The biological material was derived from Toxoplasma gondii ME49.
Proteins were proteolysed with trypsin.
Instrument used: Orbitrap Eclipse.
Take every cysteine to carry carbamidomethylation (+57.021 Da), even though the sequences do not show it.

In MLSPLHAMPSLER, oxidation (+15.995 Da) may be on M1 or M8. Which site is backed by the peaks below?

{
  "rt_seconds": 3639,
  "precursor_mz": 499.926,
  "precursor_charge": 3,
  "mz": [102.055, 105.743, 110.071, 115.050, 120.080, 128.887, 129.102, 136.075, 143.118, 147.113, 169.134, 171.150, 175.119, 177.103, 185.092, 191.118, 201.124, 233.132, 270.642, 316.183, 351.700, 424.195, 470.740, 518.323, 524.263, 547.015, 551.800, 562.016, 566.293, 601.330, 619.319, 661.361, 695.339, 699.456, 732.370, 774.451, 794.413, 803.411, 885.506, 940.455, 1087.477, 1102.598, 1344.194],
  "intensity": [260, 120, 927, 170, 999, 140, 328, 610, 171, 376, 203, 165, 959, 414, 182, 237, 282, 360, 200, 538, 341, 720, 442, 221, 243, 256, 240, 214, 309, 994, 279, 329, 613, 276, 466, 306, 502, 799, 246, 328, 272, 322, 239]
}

Localized to M1: M(ox)LSPLHAMPSLER. The site that agrees with y8(2+) at 470.740, y6 at 732.370 and y7 at 803.411 is M1 and not M8.

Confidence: firm
Matched peaks:
immonium E: 102.055
immonium H: 110.071
y1: 175.119
a2: 233.132
y8(2+): 470.740
y5: 601.330
y11(2+): 619.319
y6: 732.370
y7: 803.411
y8: 940.455